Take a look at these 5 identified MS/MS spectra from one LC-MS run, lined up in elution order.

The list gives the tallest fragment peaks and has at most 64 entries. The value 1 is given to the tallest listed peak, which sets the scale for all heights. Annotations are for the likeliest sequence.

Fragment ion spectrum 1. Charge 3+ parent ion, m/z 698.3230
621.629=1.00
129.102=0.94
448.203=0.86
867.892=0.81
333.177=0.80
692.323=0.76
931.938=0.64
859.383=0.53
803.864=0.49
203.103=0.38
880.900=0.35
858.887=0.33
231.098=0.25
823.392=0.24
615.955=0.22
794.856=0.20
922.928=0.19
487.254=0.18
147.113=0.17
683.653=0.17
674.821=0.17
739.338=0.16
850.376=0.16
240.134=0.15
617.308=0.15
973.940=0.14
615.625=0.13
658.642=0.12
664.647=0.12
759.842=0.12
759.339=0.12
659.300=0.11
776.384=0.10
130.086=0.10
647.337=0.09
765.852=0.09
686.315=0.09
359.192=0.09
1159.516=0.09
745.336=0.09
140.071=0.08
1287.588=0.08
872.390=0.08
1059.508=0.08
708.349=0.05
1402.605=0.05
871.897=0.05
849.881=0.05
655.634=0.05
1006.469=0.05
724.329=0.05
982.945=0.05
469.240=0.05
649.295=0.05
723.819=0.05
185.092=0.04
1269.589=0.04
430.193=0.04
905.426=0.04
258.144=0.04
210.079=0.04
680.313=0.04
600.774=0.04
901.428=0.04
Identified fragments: 147.113 -> y1 +K; 333.177 -> y3 +GE; 448.203 -> y4 +N(deam); 647.337 -> y6 +AK; 776.384 -> y7 +E; 905.426 -> y8 +E; 1006.469 -> y9 +T; 617.308 -> y11^2 +RA; 674.821 -> y12^2 +D; 739.338 -> y13^2 +E; 803.864 -> y14^2 +E; 867.892 -> y15^2 +Q; 931.938 -> y16^2 +K; 621.629 -> y16^3; 664.647 -> y17^3 +E; 231.098 -> b2 +TE; 359.192 -> b3 +K; 487.254 -> b4 +Q; 745.336 -> b6 +EE; 659.300 -> b11^2; 723.819 -> b12^2 +E; 759.339 -> b13^2 +A; 823.392 -> b14^2 +K; 880.900 -> b15^2 +N(deam); 973.940 -> b17^2 +GE; 129.102 -> y1-H2O; 130.086 -> y1-NH3; 258.144 -> y2-H2O; 430.193 -> y4-H2O; 794.856 -> y14-H2O^2; 858.887 -> y15-H2O^2; 859.383 -> y15-NH3^2; 922.928 -> y16-H2O^2; 469.240 -> b4-H2O; 871.897 -> b15-H2O^2; 872.390 -> b15-NH3^2; 203.103 -> a2; 692.323 -> parent-H2O^3; 759.842 -> b13^2 iso1
Sequence: TEKQEEDRATEEAKN(deam)GEK - 0.99
Protein match: CapZ-interacting protein (RCSD1, Q6JBY9)
Organism: Homo sapiens
Neutral mass: 2091.947 Da

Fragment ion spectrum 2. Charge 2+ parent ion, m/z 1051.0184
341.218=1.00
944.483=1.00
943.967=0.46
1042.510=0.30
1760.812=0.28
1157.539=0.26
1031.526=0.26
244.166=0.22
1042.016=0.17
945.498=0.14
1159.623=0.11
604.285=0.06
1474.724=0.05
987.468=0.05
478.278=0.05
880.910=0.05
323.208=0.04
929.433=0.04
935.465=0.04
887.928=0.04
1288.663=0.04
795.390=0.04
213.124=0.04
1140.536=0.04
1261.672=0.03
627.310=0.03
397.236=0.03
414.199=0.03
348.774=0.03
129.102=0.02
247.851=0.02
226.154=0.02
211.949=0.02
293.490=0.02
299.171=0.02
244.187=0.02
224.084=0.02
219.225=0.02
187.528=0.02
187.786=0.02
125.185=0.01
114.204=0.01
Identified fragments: 244.166 -> y2 +PK; 341.218 -> y3 +P; 478.278 -> y4 +H; 944.483 -> y9; 1031.526 -> y10 +S; 1159.623 -> y11 +K; 1288.663 -> y12 +E; 1474.724 -> y14 +GE; 943.967 -> y18^2; 627.310 -> b6; 1157.539 -> b11; 1760.812 -> b17; 880.910 -> b17^2; 929.433 -> b18^2 +P; 129.102 -> y1-H2O; 226.154 -> y2-H2O; 323.208 -> y3-H2O; 935.465 -> y18-NH3^2; 1042.016 -> parent-H2O^2; 1042.510 -> parent-NH3^2; 299.171 -> internal LGQ; 414.199 -> internal DLGQ; 604.285 -> internal PPNASH
Sequence: VDLGQNGEEKSPPNASHPPK - 0.90
Protein match: CapZ-interacting protein (RCSD1, Q6JBY9)
Organism: Homo sapiens
Neutral mass: 2100.022 Da

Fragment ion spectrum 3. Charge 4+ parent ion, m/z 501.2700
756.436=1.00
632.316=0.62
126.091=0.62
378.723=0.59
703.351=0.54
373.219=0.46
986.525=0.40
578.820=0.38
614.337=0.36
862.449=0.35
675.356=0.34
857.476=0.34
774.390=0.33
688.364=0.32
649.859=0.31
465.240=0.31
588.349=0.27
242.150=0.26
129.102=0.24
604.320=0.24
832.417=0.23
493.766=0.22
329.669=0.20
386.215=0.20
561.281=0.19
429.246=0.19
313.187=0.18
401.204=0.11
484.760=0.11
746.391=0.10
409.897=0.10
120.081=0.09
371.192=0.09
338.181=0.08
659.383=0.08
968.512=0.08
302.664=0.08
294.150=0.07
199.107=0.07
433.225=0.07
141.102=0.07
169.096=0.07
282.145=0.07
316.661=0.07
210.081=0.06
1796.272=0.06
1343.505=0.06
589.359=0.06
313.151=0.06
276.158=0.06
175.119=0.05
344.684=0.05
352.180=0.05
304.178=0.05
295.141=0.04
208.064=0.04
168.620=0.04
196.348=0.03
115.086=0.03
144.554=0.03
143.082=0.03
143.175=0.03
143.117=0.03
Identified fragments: 175.119 -> y1 +R; 373.219 -> y3 +PT; 588.349 -> y5 +SK; 659.383 -> y6 +A; 756.436 -> y7 +P; 378.723 -> y7^2; 857.476 -> y8 +T; 429.246 -> y8^2; 986.525 -> y9 +E; 493.766 -> y9^2; 304.178 -> b2 +FR; 433.225 -> b3 +E; 561.281 -> b4 +Q; 632.316 -> b5 +A; 316.661 -> b5^2; 703.351 -> b6 +A; 352.180 -> b6^2; 774.390 -> b7 +A; 968.512 -> y9-H2O; 484.760 -> y9-H2O^2; 604.320 -> a5; 675.356 -> a6; 746.391 -> a7; 115.086 -> internal AA-CO; 141.102 -> internal PA-CO; 143.082 -> internal AA; 169.096 -> internal PA; 199.107 -> internal TP; 313.187 -> internal SKP; 120.081 -> immonium F
Sequence: FREQAAAAK(carb)ETPASKPTR - 0.90
Protein match: CapZ-interacting protein (RCSD1, Q6JBY9)
Organism: Homo sapiens
Neutral mass: 2001.051 Da

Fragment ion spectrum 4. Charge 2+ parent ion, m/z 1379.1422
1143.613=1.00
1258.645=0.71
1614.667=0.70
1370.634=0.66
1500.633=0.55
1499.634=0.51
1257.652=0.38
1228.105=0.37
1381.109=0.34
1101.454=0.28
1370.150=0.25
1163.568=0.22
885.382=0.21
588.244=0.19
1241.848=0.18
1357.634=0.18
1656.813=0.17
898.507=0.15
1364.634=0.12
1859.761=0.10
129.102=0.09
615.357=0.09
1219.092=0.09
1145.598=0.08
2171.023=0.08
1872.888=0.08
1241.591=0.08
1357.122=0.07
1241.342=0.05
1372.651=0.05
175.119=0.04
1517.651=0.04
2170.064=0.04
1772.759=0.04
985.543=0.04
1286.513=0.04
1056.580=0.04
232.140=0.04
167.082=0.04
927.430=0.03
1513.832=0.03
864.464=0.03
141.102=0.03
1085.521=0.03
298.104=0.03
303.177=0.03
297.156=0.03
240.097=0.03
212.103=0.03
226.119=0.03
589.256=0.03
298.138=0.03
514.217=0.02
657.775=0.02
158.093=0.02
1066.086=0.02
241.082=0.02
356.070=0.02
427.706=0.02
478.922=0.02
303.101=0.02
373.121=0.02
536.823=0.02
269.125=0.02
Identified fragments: 175.119 -> y1 +R; 232.140 -> y2 +G; 303.177 -> y3 +A; 615.357 -> y6 +AQL; 898.507 -> y9 +PSV; 985.543 -> y10 +S; 1056.580 -> y11 +A; 1143.613 -> y12 +S; 1257.652 -> y13 +N; 1656.813 -> y17; 1101.454 -> b9; 1500.633 -> b13; 1614.667 -> b14 +N; 1772.759 -> b16 +SA; 1859.761 -> b17 +S; 158.093 -> y1-NH3; 1219.092 -> y24-NH3^2; 1370.150 -> parent-H2O^2; 1370.634 -> parent-NH3^2; 298.138 -> internal PAE
Sequence: (carb)-MEERPAETNANVDNSASPSVAQLAGR - 0.90
Protein match: CapZ-interacting protein (RCSD1, Q6JBY9)
Organism: Homo sapiens
Neutral mass: 2756.270 Da

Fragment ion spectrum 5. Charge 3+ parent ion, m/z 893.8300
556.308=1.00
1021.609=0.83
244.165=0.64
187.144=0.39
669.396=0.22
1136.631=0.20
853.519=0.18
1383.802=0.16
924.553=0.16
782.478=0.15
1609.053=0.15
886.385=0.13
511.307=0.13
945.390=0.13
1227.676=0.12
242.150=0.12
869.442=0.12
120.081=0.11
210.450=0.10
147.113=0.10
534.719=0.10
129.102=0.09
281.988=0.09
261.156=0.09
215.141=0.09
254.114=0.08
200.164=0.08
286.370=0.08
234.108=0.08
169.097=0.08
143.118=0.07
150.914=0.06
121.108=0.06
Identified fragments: 147.113 -> y1 +K; 244.165 -> y2 +P; 556.308 -> y6; 669.396 -> y7 +L; 782.478 -> y8 +L; 853.519 -> y9 +A; 924.553 -> y10 +A; 1021.609 -> y11 +P; 511.307 -> y11^2; 1136.631 -> y12 +D; 129.102 -> y1-H2O; 254.114 -> b3-H2O; 169.097 -> internal PA; 187.144 -> internal LT-CO; 215.141 -> internal LT; 242.150 -> internal LQ; 120.081 -> immonium F
Sequence: SSPLIEKLQANLTFDPAALLPGASPK isolated at M+1 - 0.85 / something else - 0.15
Protein match: CapZ-interacting protein (RCSD1, Q6JBY9)
Organism: Homo sapiens
Neutral mass: 2678.468 Da (M+1 peak)

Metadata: The sample is from Homo sapiens. The proteins were cleaved with trypsin. The peptide ions were fragmented by HCD.